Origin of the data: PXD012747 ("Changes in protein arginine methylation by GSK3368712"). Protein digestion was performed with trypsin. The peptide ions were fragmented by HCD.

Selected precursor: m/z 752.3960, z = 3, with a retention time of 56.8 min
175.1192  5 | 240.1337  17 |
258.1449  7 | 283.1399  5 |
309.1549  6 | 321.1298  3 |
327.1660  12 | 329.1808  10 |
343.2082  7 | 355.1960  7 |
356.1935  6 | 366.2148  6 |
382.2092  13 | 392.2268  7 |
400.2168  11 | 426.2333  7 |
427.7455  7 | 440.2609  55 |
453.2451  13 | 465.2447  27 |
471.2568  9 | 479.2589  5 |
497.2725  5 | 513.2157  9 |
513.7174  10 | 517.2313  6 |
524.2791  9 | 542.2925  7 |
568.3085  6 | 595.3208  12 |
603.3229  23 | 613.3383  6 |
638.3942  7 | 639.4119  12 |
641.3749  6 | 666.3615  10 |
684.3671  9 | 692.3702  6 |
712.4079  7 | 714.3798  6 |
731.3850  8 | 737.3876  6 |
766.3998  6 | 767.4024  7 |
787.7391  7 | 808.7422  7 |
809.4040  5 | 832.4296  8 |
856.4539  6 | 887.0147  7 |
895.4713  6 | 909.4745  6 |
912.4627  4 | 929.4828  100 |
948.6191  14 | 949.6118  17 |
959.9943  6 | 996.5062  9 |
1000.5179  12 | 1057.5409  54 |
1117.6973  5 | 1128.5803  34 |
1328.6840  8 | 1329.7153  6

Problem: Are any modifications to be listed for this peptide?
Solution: Yes, the peptide has methylation on R25.

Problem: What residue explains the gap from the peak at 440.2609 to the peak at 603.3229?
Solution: The difference is 163.0620, which corresponds to tyrosine (Y), residue mass 163.0633.

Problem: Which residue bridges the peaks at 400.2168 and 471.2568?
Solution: A gap of 71.0400 fits alanine (A), residue mass 71.0371.

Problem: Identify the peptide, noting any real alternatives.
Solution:
1. GTVAAAAAAATASIAGAPTQYPPGR[Methyl] | 99%

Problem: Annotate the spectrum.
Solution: 240.1337 [b3-H2O] | 258.1449 [b3] | 309.1549 [int PTQ-H2O] | 327.1660 [int PTQ] | 329.1808 [b4] | 343.2082 [y3] | 382.2092 [b5-H2O] | 400.2168 [b5] | 440.2609 [y4] | 453.2451 [b6-H2O] | 465.2447 [y8 2+] | 471.2568 [b6] | 524.2791 [b7-H2O] | 542.2925 [b7] | 595.3208 [b8-H2O] | 603.3229 [y5] | 666.3615 [b9-H2O] | 684.3671 [b9] | 731.3850 [y6] | 737.3876 [b10-H2O] | 832.4296 [y7] | 856.4539 [b11] | 909.4745 [b12-H2O] | 912.4627 [y8-NH3] | 929.4828 [y8] | 996.5062 [b13-H2O] | 1000.5179 [y9] | 1057.5409 [y10] | 1128.5803 [y11] | 1328.6840 [y13]

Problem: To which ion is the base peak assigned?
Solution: The ion observed at m/z 929.4828 is y8. It represents the last 8 residues (PTQYPPGR), charge 1+.

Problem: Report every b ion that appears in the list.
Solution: b3, b4, b5, b6, b7, b9 and b11.

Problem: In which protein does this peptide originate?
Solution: Small nuclear ribonucleoprotein-associated proteins B and B' (SNRPB, P14678), residues 148 to 172.